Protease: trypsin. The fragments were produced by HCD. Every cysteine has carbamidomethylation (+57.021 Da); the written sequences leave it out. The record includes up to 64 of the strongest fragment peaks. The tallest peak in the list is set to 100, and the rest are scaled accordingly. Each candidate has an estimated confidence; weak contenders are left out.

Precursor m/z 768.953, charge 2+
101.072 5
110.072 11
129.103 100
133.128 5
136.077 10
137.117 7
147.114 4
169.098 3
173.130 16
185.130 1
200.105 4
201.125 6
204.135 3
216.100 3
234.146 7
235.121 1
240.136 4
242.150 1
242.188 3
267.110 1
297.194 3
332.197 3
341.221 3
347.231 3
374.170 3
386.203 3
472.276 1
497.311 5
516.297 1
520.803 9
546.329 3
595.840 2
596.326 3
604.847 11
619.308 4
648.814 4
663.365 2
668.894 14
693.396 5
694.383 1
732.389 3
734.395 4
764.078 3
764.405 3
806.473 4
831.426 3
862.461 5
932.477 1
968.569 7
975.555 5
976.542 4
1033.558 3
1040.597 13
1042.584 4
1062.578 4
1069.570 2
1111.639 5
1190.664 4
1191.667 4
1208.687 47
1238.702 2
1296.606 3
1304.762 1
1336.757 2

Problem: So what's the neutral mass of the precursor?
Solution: The neutral mass is 1535.891 Da, from (m/z − 1.00728) × 2.

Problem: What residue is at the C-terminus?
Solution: It is lysine (K).

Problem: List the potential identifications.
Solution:
  SLKPAPHLFAQLSK 99%

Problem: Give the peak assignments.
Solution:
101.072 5 imm(Q)
110.072 11 imm(H)
129.103 100 y1-H2O
133.128 5 none
136.077 10 none
137.117 7 none
147.114 4 y1
169.098 3 internal PA
173.130 16 a2
185.130 1 none
200.105 4 internal AQ
201.125 6 b2
204.135 3 none
216.100 3 none
234.146 7 y2
235.121 1 internal PH
240.136 4 none
242.150 1 internal QL
242.188 3 internal LK
267.110 1 none
297.194 3 internal KPA
332.197 3 internal LFA
341.221 3 none
347.231 3 y3
374.170 3 none
386.203 3 none
472.276 1 y8++
497.311 5 b5
516.297 1 internal PAPHL
520.803 9 y9++
546.329 3 y5
595.840 2 b11++
596.326 3 y11-NH3++
604.847 11 y11++
619.308 4 none
648.814 4 none
663.365 2 internal PAPHLF
668.894 14 y12++
693.396 5 y6
694.383 1 none
732.389 3 none
734.395 4 none
764.078 3 none
764.405 3 none
806.473 4 y7
831.426 3 none
862.461 5 none
932.477 1 none
968.569 7 none
975.555 5 none
976.542 4 none
1033.558 3 none
1040.597 13 y9
1042.584 4 none
1062.578 4 none
1069.570 2 none
1111.639 5 y10
1190.664 4 b11
1191.667 4 y11-NH3
1208.687 47 y11
1238.702 2 none
1296.606 3 none
1304.762 1 none
1336.757 2 none

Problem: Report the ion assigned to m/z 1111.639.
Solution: m/z 1111.639 represents y10, namely the last 10 residues (APHLFAQLSK), charge 1+.